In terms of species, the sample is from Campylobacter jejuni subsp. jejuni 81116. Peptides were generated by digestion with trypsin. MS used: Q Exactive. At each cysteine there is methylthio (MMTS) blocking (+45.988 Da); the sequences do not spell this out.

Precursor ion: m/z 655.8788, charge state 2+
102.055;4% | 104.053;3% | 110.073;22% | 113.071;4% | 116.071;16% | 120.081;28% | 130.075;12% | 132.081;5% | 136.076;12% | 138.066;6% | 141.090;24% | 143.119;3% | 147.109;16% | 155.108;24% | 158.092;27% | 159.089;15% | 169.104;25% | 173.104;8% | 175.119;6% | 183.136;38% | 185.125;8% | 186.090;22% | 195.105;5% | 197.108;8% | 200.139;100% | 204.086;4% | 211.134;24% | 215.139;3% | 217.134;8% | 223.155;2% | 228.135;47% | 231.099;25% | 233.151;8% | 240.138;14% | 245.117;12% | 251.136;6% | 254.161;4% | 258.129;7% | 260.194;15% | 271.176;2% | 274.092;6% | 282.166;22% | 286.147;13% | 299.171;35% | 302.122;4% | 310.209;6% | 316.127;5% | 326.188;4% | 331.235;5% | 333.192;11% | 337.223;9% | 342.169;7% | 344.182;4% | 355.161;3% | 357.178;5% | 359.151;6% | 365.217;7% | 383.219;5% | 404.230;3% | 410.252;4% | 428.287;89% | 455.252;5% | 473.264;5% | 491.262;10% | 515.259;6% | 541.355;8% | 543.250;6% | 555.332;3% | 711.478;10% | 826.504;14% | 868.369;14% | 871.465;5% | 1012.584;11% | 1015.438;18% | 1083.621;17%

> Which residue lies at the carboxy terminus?
Lysine (K)

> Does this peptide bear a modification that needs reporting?
No, none to report.

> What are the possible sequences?
NIAWDGLIPALK
Confidence: 99%

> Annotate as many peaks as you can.
Imm-W at 159.089 | a2 at 200.139 | b2 at 228.135 | y2 at 260.194 | a3 at 271.176 | b3 at 299.171 | y3 at 331.235 | y4 at 428.287 | y7 at 711.478 | y8 at 826.504 | y9 at 1012.584 | y10 at 1083.621

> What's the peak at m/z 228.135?
At m/z 228.135: b2, corresponding to the first 2 residues (NI), charge 1+.

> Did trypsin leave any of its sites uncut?
Count: 0.

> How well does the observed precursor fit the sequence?
Theoretical m/z 655.8770; mass error +2.8 ppm.

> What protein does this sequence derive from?
Transporter substrate-binding domain-containing protein (CHQ01_00230, A0A5Y9J8H3), residues 64 to 75 (shared; other genes: 27).